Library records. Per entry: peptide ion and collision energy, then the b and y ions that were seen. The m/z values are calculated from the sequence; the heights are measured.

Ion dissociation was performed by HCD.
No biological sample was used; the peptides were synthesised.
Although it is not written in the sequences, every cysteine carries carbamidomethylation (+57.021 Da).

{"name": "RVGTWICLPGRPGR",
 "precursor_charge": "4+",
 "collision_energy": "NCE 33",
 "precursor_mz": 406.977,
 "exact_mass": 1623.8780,
 "data": [[175.119, 17, "y1"], [213.794, 2, "y6^3+"], [256.177, 3, "b2"], [313.198, 7, "b3"], [320.188, 60, "y6^2+"], [329.193, 12, "y3"], [376.730, 22, "y7^2+"], [414.246, 27, "b4"], [456.745, 100, "y8^2+"], [457.243, 43, "y12^3+"], [484.263, 2, "b13^3+"], [513.287, 41, "y9^2+"], [542.316, 2, "y5"], [600.325, 50, "b5"], [606.327, 4, "y10^2+"], [639.369, 19, "y6"], [713.409, 7, "b6"]]}

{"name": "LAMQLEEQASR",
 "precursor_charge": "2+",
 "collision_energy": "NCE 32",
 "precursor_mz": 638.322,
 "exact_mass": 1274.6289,
 "data": [[175.119, 6, "y1"], [185.128, 38, "b2"], [262.151, 11, "y2"], [316.169, 8, "b3"], [333.188, 21, "y3"], [444.228, 14, "b4"], [461.247, 19, "y4"], [480.741, 5, "y8^2+"], [546.261, 8, "y9^2+"], [557.312, 3, "b5"], [590.289, 34, "y5"], [686.354, 1, "b6"], [719.332, 82, "y6"], [815.397, 3, "b7"], [832.416, 100, "y7"], [943.455, 21, "b8"], [960.474, 44, "y8"], [1091.515, 31, "y9"], [1162.552, 12, "y10"]]}

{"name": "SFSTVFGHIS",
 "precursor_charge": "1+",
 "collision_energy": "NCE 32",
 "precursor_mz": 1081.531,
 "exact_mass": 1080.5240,
 "data": [[219.134, 3, "y2"], [235.108, 19, "b2"], [322.140, 7, "b3"], [356.193, 58, "y3"], [413.214, 49, "y4"], [423.187, 9, "b4"], [522.256, 10, "b5"], [560.283, 49, "y5"], [659.351, 9, "y6"], [669.324, 5, "b6"], [726.346, 9, "b7"], [760.399, 6, "y7"], [847.431, 7, "y8"], [863.405, 100, "b8"], [976.489, 41, "b9"]]}

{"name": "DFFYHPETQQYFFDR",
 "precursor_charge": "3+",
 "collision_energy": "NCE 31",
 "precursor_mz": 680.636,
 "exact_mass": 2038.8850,
 "data": [[175.119, 53, "y1"], [263.103, 49, "b2"], [290.146, 10, "y2"], [292.645, 5, "y4^2+"], [374.177, 2, "y5^2+"], [410.171, 11, "b3"], [437.214, 45, "y3"], [438.206, 7, "y6^2+"], [573.234, 1, "b4"], [584.283, 100, "y4"], [647.280, 2, "b10^2+"], [665.807, 18, "y10^2+"], [710.293, 24, "b5"], [728.812, 3, "b11^2+"], [734.336, 21, "y11^2+"], [747.346, 97, "y5"], [807.346, 3, "b6"], [815.868, 3, "y12^2+"], [875.405, 43, "y6"], [889.402, 23, "y13^2+"], [936.389, 7, "b7"], [1003.463, 6, "y7"], [1037.436, 10, "b8"], [1104.511, 11, "y8"], [1165.495, 13, "b9"], [1233.553, 8, "y9"], [1293.553, 10, "b10"], [1330.606, 70, "y10"], [1467.665, 4, "y11"]]}

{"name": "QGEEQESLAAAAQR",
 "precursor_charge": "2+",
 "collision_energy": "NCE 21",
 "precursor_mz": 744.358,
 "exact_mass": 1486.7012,
 "data": [[175.119, 20, "y1"], [303.178, 32, "y2"], [315.130, 23, "b3"], [374.215, 76, "y3"], [444.173, 26, "b4"], [445.252, 85, "y4"], [516.289, 85, "y5"], [522.775, 10, "y10^2+"], [572.231, 14, "b5"], [587.326, 100, "y6"], [651.818, 4, "y12^2+"], [680.329, 4, "y13^2+"], [700.410, 32, "y7"], [701.274, 17, "b6"], [787.442, 72, "y8"], [788.306, 5, "b7"], [901.390, 11, "b8"], [916.485, 44, "y9"], [972.427, 11, "b9"], [1043.464, 12, "b10"], [1044.543, 20, "y10"], [1114.501, 11, "b11"], [1173.586, 14, "y11"], [1185.538, 4, "b12"], [1302.628, 3, "y12"], [1313.597, 3, "b13"], [1359.650, 2, "y13"]]}

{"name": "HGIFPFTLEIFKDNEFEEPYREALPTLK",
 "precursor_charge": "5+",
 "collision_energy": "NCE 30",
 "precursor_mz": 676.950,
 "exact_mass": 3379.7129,
 "data": [[147.113, 15, "y1"], [195.088, 4, "b2"], [260.197, 9, "y2"], [276.650, 19, "b5^2+"], [308.172, 9, "b3"], [400.708, 15, "b7^2+"], [455.240, 100, "b4"], [457.250, 7, "b8^2+"], [458.297, 21, "y4"], [552.293, 5, "b5"], [594.343, 19, "y10^2+"], [658.864, 20, "y11^2+"], [693.685, 13, "y17^3+"], [699.361, 41, "b6"], [723.385, 17, "y12^2+"], [742.707, 31, "y18^3+"], [780.402, 42, "y19^3+"], [796.920, 22, "y13^2+"], [800.409, 31, "b7"], [823.416, 58, "y20^3+"], [861.111, 27, "y21^3+"], [861.441, 52, "y14^2+"], [894.794, 23, "y22^3+"], [918.462, 11, "y15^2+"], [975.976, 25, "y16^2+"], [1040.023, 11, "y17^2+"], [1042.536, 8, "b9"], [1113.557, 14, "y18^2+"]]}

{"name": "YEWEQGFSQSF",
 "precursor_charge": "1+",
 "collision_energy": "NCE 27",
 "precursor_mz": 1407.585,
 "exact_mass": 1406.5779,
 "data": [[293.113, 66, "b2"], [381.177, 15, "y3"], [468.209, 23, "y4"], [479.193, 66, "b3"], [608.235, 100, "b4"], [736.294, 80, "b5"], [793.315, 69, "b6"], [800.357, 61, "y7"], [929.400, 26, "y8"], [940.384, 97, "b7"], [1027.416, 32, "b8"], [1115.479, 55, "y9"], [1155.474, 36, "b9"], [1242.506, 38, "b10"]]}

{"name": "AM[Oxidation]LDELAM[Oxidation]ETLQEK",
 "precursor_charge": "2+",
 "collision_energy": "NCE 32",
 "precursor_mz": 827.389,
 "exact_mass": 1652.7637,
 "data": [[147.113, 10, "y1"], [219.080, 100, "b2"], [276.155, 13, "y2"], [332.164, 21, "b3"], [404.214, 23, "y3"], [447.191, 14, "b4"], [517.298, 22, "y4"], [576.233, 14, "b5"], [618.346, 27, "y5"], [689.317, 6, "b6"], [747.388, 22, "y6"], [760.355, 5, "b7"], [894.424, 27, "y7"], [965.461, 58, "y8"], [1078.545, 25, "y9"], [1207.588, 17, "y10"], [1322.614, 26, "y11"], [1435.698, 19, "y12"]]}

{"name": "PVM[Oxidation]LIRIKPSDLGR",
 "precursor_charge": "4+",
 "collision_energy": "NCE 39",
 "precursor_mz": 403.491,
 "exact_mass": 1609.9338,
 "data": [[173.116, 1, "y3^2+"], [175.119, 35, "y1"], [197.128, 17, "b2"], [232.140, 31, "y2"], [322.672, 15, "y6^2+"], [323.209, 1, "b8^3+"], [344.164, 9, "b3"], [345.224, 100, "y3"], [363.720, 5, "b6^2+"], [386.719, 1, "y7^2+"], [420.262, 1, "b7^2+"], [423.266, 1, "y11^3+"], [457.248, 2, "b4"], [460.251, 22, "y4"], [460.607, 1, "b12^3+"], [472.278, 1, "y12^3+"], [484.310, 3, "b8^2+"], [521.312, 3, "y9^2+"], [547.283, 32, "y5"], [570.332, 1, "b5"], [577.854, 12, "y10^2+"], [634.396, 20, "y11^2+"], [644.336, 44, "y6"], [707.914, 2, "y12^2+"], [726.433, 1, "b6"], [772.431, 5, "y7"], [885.515, 4, "y8"]]}

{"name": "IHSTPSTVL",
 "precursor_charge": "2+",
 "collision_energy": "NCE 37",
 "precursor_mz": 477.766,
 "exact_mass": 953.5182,
 "data": [[132.102, 60, "y1"], [231.170, 21, "y2"], [251.150, 100, "b2"], [268.645, 2, "b5^2+"], [338.182, 32, "b3"], [362.685, 1, "b7^2+"], [421.224, 72, "y8^2+"], [439.230, 66, "b4"], [536.283, 8, "b5"], [623.315, 10, "b6"], [724.362, 15, "b7"], [823.431, 3, "b8"]]}

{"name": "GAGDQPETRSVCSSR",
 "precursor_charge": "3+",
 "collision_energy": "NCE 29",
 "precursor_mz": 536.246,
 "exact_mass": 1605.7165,
 "data": [[129.066, 9, "b2"], [175.119, 1, "y1"], [186.087, 3, "b3"], [255.110, 1, "y4^2+"], [262.151, 1, "y2"], [301.114, 6, "b4"], [304.645, 1, "y5^2+"], [349.183, 1, "y3"], [426.211, 1, "y7^2+"], [429.173, 2, "b5"], [476.735, 9, "y8^2+"], [500.228, 1, "b10^2+"], [509.214, 5, "y4"], [541.256, 4, "y9^2+"], [549.762, 1, "b11^2+"], [589.783, 100, "y10^2+"], [608.282, 1, "y5"], [653.812, 31, "y11^2+"], [655.268, 1, "b7"], [695.314, 1, "y6"], [711.326, 10, "y12^2+"], [739.836, 53, "y13^2+"], [775.355, 1, "y14^2+"], [1098.517, 1, "b11"]]}

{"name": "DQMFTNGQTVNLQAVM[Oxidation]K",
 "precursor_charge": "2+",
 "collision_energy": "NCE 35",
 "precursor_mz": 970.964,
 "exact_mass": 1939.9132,
 "data": [[147.113, 18, "y1"], [244.093, 100, "b2"], [294.148, 22, "y2"], [375.133, 16, "b3"], [393.217, 9, "y3"], [464.254, 12, "y4"], [592.312, 5, "y5"], [710.367, 3, "y13^2+"], [819.439, 5, "y7"]]}